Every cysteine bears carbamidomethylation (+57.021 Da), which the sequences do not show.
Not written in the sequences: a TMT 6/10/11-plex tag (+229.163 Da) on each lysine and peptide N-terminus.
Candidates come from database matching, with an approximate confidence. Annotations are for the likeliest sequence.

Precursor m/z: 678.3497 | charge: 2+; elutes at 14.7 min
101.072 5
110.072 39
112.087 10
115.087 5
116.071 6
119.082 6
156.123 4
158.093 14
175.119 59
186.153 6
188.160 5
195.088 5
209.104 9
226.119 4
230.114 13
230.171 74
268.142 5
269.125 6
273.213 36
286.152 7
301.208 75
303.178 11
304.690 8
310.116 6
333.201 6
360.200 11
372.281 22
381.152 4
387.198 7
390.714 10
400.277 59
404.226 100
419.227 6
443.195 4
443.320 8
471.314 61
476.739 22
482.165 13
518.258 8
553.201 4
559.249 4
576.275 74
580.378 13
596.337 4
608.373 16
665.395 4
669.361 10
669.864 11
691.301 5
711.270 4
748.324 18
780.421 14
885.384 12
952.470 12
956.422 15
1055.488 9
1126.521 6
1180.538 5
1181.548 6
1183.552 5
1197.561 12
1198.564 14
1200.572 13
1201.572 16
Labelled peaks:
* 175.119 = y1
* 303.178 = y2
* 404.226 = y3
* 576.275 = y5
* 691.301 = y6
* 748.324 = y7
* 885.384 = y8
* 443.195 = y8++
* 956.422 = y9
* 1055.488 = y10
* 301.208 = b1
* 400.277 = b2
* 471.314 = b3
* 608.373 = b4
* 665.395 = b5
* 333.201 = b5++
* 780.421 = b6
* 390.714 = b6++
* 419.227 = b7++
* 952.470 = b8
* 476.739 = b8++
* 158.093 = y1-NH3
* 286.152 = y2-NH3
* 387.198 = y3-NH3
* 559.249 = y5-NH3
* 518.258 = b9-H2O++
* 273.213 = a1
* 372.281 = a2
* 443.320 = a3
* 580.378 = a4
* 195.088 = internal-HG
* 209.104 = internal-AH
* 230.114 = internal-TQ
* 310.116 = internal-HGD
* 381.152 = internal-AHGD
* 101.072 = imm(Q)
* 110.072 = imm(H)
* 112.087 = imm(R-NH3)
* 230.171 = cleaved tag
Ranked matches:
  AVAHGDGDTQR (0.99)
Modifications: only the fixed ones | Share of listed intensity explained: 82% | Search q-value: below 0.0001 | Protein match: Fatty acid synthase (Fasn, P19096) | Protein's organism: Mus musculus | Residues the ladder does not order: none

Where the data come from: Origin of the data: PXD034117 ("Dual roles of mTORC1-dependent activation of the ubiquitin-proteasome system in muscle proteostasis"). Sample from Mus musculus. The sample: material: skeletal muscle. The digest was prepared with trypsin. Run on Q Exactive HF.